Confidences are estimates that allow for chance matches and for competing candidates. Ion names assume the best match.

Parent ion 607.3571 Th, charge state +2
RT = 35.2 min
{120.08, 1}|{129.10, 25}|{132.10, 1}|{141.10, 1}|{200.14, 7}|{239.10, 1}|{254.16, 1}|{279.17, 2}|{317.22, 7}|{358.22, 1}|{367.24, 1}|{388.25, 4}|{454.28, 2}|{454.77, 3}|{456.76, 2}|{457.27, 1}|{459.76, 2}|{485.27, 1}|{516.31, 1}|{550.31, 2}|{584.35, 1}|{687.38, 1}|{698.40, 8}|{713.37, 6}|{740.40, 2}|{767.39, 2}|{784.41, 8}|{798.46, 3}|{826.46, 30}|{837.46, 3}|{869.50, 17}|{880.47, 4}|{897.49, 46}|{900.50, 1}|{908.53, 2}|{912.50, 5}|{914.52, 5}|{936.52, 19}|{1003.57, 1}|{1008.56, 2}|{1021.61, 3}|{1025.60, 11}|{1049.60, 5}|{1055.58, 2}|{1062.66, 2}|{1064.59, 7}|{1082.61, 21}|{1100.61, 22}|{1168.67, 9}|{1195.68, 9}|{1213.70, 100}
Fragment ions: y1 +L = 132.10, y3 +KG = 317.22, y4 +A = 388.25, y5 +Q = 516.31, y9 = 1003.57, y10 +P = 1100.61, b3 +IPR = 367.24, b4 +S = 454.28, b6 +PF = 698.40, b7 +Q = 826.46, b8 +A = 897.49, b9 +K = 1025.60, b10 +G = 1082.61, b8-NH3 = 880.47, b9-NH3 = 1008.56, b10-H2O = 1064.59, a7 = 798.46, a8 = 869.50, p = 1213.70, int PRSPFQ = 713.37, immonium F = 120.08
Peptide call: IPRSPFQAKGL
Posterior probability: 99%
Alternative assignments: none
Chemical formula: C56H92N16O14; Precursor error: +1.4 ppm; Intensity explained: 70%; Cleavages seen: 9 of 10; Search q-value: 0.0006; From protein: 2-oxoisovalerate dehydrogenase subunit beta, mitochondrial (BCKDHB, P21953); Location: 214-224; Stretches of unproven order: P5-F6

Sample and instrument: The sample was sourced from Homo sapiens. The sample: strain: C1R.B*07:02; material: B-lymphoblastoid cells; genotype: transfected with HLA-B*07:02; treatment: uninfected; extract: HLA class I peptides immunopurified with W6/32 antibody; fraction: pool 8. A protease was not used on the sample before the peptides were measured. The mass spectrometer was Q Exactive.